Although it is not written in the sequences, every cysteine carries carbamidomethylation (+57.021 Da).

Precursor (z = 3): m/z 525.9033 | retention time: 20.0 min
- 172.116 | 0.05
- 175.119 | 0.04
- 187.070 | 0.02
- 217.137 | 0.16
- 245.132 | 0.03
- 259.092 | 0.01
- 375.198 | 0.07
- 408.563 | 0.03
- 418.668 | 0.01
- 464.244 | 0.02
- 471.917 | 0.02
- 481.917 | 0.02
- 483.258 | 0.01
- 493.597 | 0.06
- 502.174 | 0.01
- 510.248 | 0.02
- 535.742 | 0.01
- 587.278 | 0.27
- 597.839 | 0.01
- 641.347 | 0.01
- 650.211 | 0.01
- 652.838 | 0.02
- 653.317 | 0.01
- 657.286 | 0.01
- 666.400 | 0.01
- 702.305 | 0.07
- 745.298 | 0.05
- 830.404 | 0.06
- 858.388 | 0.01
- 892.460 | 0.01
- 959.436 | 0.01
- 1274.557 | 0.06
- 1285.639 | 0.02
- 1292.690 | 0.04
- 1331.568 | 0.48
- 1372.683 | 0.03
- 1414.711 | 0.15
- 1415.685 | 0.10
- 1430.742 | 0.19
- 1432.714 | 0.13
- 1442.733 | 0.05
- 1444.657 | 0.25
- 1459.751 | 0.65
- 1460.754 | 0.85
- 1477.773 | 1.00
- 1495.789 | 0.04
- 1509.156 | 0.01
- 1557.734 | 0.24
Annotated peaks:
175.119  y1
217.137  a2
245.132  b2
375.198  y3
535.742  y9-18(2+)
587.278  y5
657.286  y12-18(2+)
702.305  y6
830.404  y7
959.436  y8
1274.557  y11
1331.568  y12
1444.657  y13
Rank 1: MLGGEEEKDPDAER (prob. 99%)
Modified residues: none; Formula: C63H102N18O27S; Calculated mass: 1574.6883 Da; Mass error: -0.1 ppm; Cleavages seen: 9 of 13; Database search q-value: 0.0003; Observed mass: 1574.688 Da

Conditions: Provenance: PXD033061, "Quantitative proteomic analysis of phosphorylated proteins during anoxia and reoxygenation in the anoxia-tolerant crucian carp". Sample from Carassius carassius. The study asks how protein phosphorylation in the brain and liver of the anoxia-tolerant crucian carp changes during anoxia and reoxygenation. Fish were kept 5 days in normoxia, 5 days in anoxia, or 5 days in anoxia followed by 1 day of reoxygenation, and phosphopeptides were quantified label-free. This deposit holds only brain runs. Recorded for this sample: material: brain; extract: phosphopeptides (TiO2 enrichment). Proteins were cut into peptides with trypsin. The measurements were made on Q Exactive.